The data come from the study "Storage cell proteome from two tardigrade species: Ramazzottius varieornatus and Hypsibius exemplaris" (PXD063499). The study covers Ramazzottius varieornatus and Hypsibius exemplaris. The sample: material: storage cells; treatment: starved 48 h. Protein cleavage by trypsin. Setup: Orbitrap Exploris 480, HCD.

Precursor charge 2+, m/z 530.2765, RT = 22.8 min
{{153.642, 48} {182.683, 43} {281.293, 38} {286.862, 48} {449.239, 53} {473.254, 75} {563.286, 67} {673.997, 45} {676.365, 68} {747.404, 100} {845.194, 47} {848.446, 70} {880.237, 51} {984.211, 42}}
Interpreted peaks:
449.239: y5+
563.286: y6+
676.365: y7+
747.404: y8+
848.446: y9+
473.254: y10++
Top candidate: NPTALNGSSAK [0.99]
Mods: none
Theoretical neutral mass: 1058.5356 Da
Error: +2.6 ppm
Protein: Glutathione S-transferase C-terminal domain-containing protein (BV898_18109, A0A9X6NGR6)
Residues: 41-51
Protein's organism: Hypsibius exemplaris
Order taken from the database: G7-K11